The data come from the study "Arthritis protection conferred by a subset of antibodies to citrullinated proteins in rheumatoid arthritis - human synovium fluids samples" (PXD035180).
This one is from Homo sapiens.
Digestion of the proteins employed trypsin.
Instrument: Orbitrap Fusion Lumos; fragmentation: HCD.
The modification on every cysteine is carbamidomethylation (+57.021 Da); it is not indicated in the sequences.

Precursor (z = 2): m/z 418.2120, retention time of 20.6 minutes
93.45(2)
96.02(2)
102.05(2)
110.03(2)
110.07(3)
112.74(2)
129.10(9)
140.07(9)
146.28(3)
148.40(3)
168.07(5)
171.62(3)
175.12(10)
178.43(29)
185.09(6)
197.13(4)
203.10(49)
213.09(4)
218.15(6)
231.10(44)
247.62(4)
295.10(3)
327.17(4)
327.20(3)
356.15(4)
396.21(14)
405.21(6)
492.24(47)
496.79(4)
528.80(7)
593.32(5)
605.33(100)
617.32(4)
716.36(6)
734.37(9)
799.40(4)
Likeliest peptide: TEISTER, 99%
Mods: none | Molecular formula: C33H58N10O15 | Calculated mass: 834.4083 Da | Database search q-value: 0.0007 | Protein's organism: Homo sapiens | Residues whose order the peaks leave open: T5-E6
Fragment matches: 605.33 y5 | 203.10 a2 | 492.24 y4 | 231.10 b2 | 175.12 y1 | 734.37 y6 | 405.21 y3 | 716.36 y6-H2O | 213.09 b2-H2O | 102.05 immonium E